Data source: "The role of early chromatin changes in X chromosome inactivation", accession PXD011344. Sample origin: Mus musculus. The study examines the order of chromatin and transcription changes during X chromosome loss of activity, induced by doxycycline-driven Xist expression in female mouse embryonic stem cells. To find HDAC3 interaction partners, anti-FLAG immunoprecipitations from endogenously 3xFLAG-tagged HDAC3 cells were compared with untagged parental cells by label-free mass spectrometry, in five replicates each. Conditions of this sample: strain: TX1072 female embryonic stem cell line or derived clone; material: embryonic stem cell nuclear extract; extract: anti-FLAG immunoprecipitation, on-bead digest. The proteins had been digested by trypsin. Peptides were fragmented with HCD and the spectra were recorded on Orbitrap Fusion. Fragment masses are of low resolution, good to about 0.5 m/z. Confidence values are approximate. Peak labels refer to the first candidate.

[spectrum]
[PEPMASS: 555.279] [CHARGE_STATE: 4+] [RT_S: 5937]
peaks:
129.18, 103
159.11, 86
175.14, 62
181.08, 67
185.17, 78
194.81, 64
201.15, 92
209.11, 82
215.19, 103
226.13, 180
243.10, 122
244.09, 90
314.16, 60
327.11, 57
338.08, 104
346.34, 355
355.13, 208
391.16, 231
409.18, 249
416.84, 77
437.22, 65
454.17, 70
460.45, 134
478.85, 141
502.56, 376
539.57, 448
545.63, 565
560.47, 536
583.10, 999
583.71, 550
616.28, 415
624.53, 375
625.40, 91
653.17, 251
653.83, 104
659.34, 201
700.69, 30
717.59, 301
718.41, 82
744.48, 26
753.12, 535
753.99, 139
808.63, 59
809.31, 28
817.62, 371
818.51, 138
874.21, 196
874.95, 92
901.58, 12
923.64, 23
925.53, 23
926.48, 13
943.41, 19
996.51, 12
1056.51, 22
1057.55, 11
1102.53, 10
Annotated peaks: 175.14: y1 +R, 194.81: y3++ +GR, 346.34: y6++ +ACE, 460.45: y8++ +LD, 560.47: y10++ +SL, 624.53: y11++ +K, 416.84: y11+++, 717.59: y12++ +W, 478.85: y12+++, 753.12: y13++ +A, 502.56: y13+++, 817.62: y14++ +E, 545.63: y14+++, 874.21: y15++ +L, 583.10: y15+++, 923.64: y16++ +V, 616.28: y16+++, 659.34: y17+++ +E, 314.16: y2-NH3, 808.63: y14-H2O++, 226.13: b2-H2O, 355.13: b3-H2O, 454.17: b4-H2O, 159.11: imm(W)
ID: ENEVLEAWKSLLDACEGRR
Confidence: secure
Modified residues: none
Explained intensity: 64%
Bond coverage: 12 of 18
Source protein: Spectrin beta chain, non-erythrocytic 1 (Sptbn1, Q62261)
Residues: 1886-1904
Measured neutral mass: 2217.087 Da
Residues the ladder does not order: E1-N2, S10-L11, L12-D13, A14-E16, G17-R18